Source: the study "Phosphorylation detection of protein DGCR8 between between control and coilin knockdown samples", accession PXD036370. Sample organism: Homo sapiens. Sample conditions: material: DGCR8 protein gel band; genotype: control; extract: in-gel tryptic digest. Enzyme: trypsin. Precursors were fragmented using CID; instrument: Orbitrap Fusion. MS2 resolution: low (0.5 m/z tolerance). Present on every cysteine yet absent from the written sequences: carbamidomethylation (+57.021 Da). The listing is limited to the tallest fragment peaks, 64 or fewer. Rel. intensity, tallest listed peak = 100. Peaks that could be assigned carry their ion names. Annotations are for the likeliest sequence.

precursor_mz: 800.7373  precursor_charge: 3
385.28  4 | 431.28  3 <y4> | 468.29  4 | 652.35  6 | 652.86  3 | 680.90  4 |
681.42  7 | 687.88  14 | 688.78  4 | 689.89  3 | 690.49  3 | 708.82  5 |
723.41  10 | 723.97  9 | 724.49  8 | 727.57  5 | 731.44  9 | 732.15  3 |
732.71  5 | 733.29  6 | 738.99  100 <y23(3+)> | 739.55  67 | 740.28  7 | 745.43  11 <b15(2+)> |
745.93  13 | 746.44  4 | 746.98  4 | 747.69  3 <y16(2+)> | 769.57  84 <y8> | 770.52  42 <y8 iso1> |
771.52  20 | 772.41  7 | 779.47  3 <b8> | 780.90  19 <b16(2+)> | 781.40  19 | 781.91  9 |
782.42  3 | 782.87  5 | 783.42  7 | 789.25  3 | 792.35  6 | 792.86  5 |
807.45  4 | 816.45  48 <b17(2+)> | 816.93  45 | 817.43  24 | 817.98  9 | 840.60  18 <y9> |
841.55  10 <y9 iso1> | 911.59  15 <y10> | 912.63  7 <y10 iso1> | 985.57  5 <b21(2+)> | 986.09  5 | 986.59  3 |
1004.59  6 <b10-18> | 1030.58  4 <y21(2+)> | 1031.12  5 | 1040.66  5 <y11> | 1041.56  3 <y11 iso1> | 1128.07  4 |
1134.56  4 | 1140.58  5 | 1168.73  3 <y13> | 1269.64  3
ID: ADPGPPDEKDPLGAEAAPGALGQVK (probable, 90%)
Molecular formula: C104H166N28O37
Intensity explained: 49%
Source protein: Microprocessor complex subunit DGCR8 (DGCR8, Q8WYQ5)
Measured neutral mass: 2399.190 Da
Order taken from the database: A1-D2, P3-G4, P5-E8, D10-L12, G13-A14, P18-L21, G22-K25